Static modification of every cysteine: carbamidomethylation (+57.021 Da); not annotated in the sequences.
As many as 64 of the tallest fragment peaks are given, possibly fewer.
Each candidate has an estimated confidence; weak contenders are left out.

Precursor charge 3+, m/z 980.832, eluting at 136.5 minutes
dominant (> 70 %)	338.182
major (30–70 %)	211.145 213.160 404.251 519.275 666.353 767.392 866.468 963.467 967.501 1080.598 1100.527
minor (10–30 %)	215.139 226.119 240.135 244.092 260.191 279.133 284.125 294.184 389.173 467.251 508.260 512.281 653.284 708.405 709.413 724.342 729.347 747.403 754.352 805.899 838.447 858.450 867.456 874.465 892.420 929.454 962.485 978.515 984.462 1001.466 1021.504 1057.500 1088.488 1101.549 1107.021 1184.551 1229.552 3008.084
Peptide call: VLYDGNTHTSIGSLSTDVLTVTFN[Deamidated]GLSK
Est. probability: 0.90
Calculated mass: 2939.4764 Da
Backbone bonds with an ion: 10 of 27
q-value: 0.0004
Protein match: alanine transaminase (aatA, Q1LLY0)
Protein positions: 257-284
Protein's organism: Cupriavidus metallidurans
Neutral mass: 2939.474 Da
Residues the ladder does not order: V1-L2, Y3-T9, I11-V18, G25-K28
Peak identities:
- b2, 213.160
- y4, 404.251
- y5, 519.275
- y6, 666.353
- y7, 767.392
- y8, 866.468
- y9, 967.501
- b9-17, 984.462
- b9, 1001.466
- y10, 1080.598
- b10, 1088.488
- b11-17, 1184.551

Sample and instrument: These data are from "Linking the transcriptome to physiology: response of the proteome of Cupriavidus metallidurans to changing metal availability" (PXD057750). organism=Cupriavidus metallidurans CH34. Cupriavidus metallidurans CH34 and its plasmid-free derivative AE104 were challenged with a toxic metal mix or starved of metals with EDTA and compared with untreated controls. Label-free bottom-up proteomics measured the proteome changes after 3 hours (1.5 cell duplications), in soluble and membrane fractions. Sample conditions: medium: Tris-buffered mineral salt medium with sodium gluconate. The protein sample was treated with trypsin for digestion. Recorded with HCD fragmentation (instrument: Orbitrap Exploris 480).